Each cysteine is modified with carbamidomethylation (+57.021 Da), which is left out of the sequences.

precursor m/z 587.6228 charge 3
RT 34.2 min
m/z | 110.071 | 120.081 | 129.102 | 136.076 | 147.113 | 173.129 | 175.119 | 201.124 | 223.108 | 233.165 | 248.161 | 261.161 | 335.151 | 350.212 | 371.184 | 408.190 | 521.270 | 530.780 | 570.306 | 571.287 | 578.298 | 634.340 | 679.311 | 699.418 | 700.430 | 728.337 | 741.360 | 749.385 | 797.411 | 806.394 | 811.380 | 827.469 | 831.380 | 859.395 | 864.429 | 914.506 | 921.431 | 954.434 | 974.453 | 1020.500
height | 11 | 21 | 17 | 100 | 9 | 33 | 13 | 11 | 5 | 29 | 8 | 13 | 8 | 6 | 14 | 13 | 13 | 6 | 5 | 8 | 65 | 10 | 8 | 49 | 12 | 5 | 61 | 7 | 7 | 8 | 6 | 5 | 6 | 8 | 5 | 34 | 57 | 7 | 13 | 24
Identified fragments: y1 +K = 147.113 | y2 +T = 248.161 | y3 +C = 408.190 | y4 +I = 521.270 | y5 +G = 578.298 | y6 +Y = 741.360 | y6(2+) = 371.184 | b6 = 749.385 | b7 +G = 806.394 | b8 +D = 921.431 | b9 +V = 1020.500 | y1-H2O = 129.102 | immonium Y = 136.076
Potential peptides:
1. KIQESYGDVYGICTK: 99%
Modifications: only the fixed ones
Molecular formula: C77H121N19O26S
Matched intensity: 54%
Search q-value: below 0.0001
Protein match: Plasma membrane calcium-transporting ATPase 1 (Atp2b1, G5E829)
Organism: Mus musculus
Neutral mass: 1759.847 Da

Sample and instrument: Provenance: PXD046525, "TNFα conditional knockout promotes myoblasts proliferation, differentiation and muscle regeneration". The biological material was derived from Mus musculus. Conditions of this sample: material: primary myoblasts; genotype: floxed control (Tnf flox); time: 2 days differentiation; extract: cytoplasmic protein fraction. Cleaved with trypsin. Run on Orbitrap Exploris 480, fragmented with HCD.